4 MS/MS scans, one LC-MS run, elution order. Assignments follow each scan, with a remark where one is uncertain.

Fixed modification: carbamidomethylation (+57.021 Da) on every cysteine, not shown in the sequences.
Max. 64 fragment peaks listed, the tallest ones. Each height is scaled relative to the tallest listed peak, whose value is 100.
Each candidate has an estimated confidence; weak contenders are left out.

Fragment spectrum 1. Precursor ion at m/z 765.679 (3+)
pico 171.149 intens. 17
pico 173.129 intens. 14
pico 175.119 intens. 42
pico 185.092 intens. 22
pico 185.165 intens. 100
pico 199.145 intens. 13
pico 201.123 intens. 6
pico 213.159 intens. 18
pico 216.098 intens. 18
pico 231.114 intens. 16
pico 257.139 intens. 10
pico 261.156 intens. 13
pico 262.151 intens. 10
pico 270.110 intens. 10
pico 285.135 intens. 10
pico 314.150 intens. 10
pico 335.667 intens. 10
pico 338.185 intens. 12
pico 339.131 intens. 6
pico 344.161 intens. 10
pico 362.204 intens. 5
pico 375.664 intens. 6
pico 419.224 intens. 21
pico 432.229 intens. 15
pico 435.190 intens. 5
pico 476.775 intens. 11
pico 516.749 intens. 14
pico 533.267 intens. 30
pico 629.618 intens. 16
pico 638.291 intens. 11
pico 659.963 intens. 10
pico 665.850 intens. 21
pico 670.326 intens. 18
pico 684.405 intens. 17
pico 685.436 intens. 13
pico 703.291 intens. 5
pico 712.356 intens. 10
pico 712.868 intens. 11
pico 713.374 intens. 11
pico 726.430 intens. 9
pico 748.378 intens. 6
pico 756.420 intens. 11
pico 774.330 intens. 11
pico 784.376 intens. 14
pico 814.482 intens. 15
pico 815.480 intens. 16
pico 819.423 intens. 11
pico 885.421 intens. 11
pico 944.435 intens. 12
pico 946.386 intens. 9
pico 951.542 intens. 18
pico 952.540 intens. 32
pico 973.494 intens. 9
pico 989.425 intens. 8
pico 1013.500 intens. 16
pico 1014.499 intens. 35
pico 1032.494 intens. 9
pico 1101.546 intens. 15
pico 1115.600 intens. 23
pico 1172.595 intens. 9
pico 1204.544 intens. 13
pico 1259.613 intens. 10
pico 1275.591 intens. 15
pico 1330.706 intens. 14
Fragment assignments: y3 +GGK at 261.156; y4 +T at 362.204; y5 +G at 419.224; y6 +N at 533.267; y7 +H at 670.326; y7 2+ at 335.667; y8 +N at 784.376; y9 +T at 885.421; y10 +F at 1032.494; y10 2+ at 516.749; y12 +GD at 1204.544
ID: IIPQFM(+15.99)CQGGDFTNHNGTGGK
How sure: 0.90
Molecular formula: C97H147N29O32S2 | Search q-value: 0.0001

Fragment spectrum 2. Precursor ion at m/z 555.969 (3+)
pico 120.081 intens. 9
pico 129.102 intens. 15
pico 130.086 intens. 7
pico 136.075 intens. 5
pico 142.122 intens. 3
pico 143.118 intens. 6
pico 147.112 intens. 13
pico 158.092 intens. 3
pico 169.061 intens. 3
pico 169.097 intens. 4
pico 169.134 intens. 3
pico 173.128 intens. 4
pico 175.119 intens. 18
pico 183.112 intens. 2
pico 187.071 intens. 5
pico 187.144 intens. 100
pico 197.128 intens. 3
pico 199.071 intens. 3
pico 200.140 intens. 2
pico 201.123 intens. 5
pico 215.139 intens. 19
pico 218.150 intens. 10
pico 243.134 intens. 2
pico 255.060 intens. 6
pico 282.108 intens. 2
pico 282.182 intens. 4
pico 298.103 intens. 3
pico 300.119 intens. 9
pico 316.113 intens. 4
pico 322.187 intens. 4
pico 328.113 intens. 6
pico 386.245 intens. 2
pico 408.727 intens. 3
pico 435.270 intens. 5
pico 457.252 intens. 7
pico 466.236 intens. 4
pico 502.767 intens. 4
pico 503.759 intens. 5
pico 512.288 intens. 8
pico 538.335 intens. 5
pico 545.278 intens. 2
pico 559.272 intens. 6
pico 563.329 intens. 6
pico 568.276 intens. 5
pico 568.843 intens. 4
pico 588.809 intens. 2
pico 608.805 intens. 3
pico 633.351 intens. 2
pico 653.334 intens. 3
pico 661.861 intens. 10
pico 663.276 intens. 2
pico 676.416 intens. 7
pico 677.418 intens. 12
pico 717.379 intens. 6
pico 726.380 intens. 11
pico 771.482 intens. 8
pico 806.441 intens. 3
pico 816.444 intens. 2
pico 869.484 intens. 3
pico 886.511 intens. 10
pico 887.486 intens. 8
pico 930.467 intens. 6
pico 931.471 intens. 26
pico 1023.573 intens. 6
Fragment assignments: y1 +K at 147.112; y2 +A at 218.150; y7 at 771.482; y7 2+ at 386.245; y8 +D at 886.511; y9 +H at 1023.573; y9 2+ at 512.288; y11 2+ +EL at 633.351; y12 2+ +G at 661.861; y13 2+ +E at 726.380; b2 +TL at 215.139; y1-H2O at 129.102; y1-NH3 at 130.086; y2-H2O at 200.140; y2-NH3 at 201.123; y8-NH3 at 869.484; y13-H2O 2+ at 717.379; b2-H2O at 197.128; a2 at 187.144; int EG-H2O at 169.061; int EG at 187.071; int LE at 243.134; int EGE-H2O at 298.103; int EGE at 316.113
ID: TLEGELHDLRGQVAK
How sure: 0.99
Molecular formula: C71H120N22O24 | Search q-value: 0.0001

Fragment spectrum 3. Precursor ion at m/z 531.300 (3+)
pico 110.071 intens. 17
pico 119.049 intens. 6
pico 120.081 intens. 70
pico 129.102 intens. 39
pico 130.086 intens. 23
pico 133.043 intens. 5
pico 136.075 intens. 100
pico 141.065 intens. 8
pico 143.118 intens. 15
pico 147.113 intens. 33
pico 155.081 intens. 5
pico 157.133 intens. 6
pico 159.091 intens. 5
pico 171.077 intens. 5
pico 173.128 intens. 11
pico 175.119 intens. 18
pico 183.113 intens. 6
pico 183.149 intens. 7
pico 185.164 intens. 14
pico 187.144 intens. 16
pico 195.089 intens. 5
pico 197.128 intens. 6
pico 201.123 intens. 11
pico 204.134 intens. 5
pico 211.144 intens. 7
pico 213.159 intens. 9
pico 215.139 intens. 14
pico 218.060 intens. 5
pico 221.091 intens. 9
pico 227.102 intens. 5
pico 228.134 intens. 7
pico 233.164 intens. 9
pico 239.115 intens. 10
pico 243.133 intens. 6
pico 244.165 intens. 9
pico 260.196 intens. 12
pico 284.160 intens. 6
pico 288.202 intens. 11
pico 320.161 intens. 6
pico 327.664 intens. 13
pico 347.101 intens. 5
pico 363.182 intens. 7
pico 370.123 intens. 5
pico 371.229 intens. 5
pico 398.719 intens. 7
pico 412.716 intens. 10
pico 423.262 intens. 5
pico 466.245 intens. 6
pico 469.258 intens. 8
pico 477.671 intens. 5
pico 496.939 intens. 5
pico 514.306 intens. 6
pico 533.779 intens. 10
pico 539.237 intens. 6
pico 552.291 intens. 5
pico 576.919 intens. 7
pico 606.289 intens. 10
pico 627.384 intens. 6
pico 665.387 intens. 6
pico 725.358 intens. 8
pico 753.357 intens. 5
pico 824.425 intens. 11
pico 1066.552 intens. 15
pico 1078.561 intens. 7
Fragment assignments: y1 +K at 147.113; y9 at 1078.561; b2 +LS at 201.123; y1-H2O at 129.102; y1-NH3 at 130.086; b2-H2O at 183.113; b3-H2O at 284.160; a2 at 173.128
ID: LSTLVETTLKETEK
How sure: 0.60

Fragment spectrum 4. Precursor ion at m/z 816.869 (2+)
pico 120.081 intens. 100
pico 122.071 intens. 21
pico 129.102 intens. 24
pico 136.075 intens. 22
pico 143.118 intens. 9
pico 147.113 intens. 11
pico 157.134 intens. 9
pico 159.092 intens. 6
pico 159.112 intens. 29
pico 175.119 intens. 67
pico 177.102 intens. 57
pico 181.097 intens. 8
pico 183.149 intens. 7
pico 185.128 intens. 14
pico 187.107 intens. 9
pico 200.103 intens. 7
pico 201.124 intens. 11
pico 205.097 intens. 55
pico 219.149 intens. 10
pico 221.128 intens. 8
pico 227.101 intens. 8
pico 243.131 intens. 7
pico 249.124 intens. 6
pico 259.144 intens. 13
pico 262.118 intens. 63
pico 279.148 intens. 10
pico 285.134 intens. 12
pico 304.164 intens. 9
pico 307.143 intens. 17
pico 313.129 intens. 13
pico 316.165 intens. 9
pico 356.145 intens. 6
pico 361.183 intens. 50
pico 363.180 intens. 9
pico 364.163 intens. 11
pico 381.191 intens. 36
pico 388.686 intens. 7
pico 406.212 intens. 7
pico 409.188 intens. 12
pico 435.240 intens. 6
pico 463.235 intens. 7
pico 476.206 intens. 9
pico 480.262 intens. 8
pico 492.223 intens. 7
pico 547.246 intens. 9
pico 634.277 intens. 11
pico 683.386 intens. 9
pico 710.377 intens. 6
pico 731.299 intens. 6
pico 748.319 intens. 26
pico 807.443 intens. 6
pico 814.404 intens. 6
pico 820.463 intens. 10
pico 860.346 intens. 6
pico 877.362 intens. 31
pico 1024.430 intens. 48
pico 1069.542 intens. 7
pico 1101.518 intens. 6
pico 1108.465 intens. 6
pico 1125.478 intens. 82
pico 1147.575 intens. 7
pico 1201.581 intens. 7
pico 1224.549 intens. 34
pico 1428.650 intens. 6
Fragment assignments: y1 +R at 175.119; y3 +AD at 361.183; y4 +D at 476.206; y5 +A at 547.246; y6 +S at 634.277; y7 +N at 748.319; y8 +E at 877.362; y9 +F at 1024.430; y10 +T at 1125.478; y11 +V at 1224.549; b2 +GF at 205.097; b3 +G at 262.118; b4 +F at 409.188; y7-NH3 at 731.299; a2 at 177.102; a4 at 381.191; int VT at 201.124; int TF-CO at 221.128; int TF at 249.124; int GFV at 304.164; imm(F) at 120.081
ID: GFGFVTFENSADADR
How sure: 0.99
Molecular formula: C72H101N19O25 | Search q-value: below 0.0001

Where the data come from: This sample is of Homo sapiens origin. Sample details: strain: UM-UC-3; material: cultured cells; genotype: empty vector control; health: urothelial carcinoma; medium: DMEM GlutaMAX with 10% fetal calf serum. Peptides were generated by digestion with trypsin. Tandem mass spectra were obtained on Q Exactive by means of HCD fragmentation.